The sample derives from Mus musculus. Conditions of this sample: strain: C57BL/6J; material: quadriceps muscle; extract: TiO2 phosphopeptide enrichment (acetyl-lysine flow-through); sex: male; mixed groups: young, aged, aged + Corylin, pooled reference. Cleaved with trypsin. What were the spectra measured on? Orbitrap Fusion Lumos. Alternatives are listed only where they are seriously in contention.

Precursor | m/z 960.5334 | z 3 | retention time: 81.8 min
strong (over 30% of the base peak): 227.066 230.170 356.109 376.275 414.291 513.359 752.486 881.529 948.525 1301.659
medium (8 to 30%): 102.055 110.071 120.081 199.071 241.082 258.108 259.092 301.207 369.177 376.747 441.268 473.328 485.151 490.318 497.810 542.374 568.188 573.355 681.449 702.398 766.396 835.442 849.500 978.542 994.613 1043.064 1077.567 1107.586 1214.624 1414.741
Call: (+229.16)-ALVPAAELLDSGVISHELYQQLQR 0.99
Mods: a TMT 6/10/11-plex tag on the N-terminus
Calculated mass: 2878.5755 Da
Intensity explained: 55%
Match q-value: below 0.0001
Source protein: Plectin (Plec, Q9QXS1)
Protein positions: 3123-3146
Organism: Mus musculus
Measured neutral mass: 2878.578 Da
Fragment ions: 835.442 y6 | 948.525 y7 | 1077.567 y8 | 1214.624 y9 | 1301.659 y10 | 1414.741 y11 | 301.207 b1 | 414.291 b2 | 513.359 b3 | 681.449 b5 | 752.486 b6 | 881.529 b7 | 994.613 b8 | 369.177 internal PAAE | 102.055 Imm-E | 110.071 Imm-H | 230.170 whole tag